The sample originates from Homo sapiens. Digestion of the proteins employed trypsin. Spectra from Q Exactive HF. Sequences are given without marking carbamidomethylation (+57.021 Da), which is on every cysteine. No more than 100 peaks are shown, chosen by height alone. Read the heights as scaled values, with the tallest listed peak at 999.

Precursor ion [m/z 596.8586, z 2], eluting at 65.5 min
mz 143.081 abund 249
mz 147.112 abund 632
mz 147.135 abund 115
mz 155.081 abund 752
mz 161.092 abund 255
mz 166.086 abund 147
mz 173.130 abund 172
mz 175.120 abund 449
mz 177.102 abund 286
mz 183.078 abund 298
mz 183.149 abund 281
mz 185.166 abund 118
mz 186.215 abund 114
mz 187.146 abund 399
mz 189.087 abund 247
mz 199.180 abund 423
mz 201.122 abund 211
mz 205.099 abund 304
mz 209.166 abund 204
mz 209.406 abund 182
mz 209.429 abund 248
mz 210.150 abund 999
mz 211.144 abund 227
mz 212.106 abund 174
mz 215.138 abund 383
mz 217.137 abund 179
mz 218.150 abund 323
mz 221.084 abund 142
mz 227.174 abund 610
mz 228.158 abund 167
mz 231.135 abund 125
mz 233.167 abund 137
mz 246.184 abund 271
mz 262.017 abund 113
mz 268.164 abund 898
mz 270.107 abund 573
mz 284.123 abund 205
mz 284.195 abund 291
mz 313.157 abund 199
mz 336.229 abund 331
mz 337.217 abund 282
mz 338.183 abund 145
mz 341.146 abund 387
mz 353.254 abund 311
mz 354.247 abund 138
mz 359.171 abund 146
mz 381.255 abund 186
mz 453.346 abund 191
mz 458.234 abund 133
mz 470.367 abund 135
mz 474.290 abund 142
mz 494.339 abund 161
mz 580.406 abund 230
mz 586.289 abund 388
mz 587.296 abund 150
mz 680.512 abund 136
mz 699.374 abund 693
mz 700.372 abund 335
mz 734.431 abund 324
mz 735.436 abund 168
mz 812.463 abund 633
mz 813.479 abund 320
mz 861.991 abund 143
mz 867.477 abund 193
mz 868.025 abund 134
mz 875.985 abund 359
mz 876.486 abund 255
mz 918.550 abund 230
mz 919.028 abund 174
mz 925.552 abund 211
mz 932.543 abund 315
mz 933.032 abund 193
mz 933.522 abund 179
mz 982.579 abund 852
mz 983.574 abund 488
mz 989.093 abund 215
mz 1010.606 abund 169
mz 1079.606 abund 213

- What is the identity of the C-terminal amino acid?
  R (arginine).

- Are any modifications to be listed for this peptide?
  No reportable modification.

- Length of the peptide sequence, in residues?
  A total of 10 residues.

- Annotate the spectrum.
  y1 (175.120); a2 (183.149); b2 (211.144); b3 (268.164); GLI internal (284.195); a4 (353.254); b4 (381.255); b5 (494.339); y4 (586.289); y4+i (587.296); y5 (699.374); y5+i (700.372); y6 (812.463); y7 (925.552); y8 (982.579); y8+i (983.574); y9 (1079.606)

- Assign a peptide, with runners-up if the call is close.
  - LPGLILYTFR | 0.99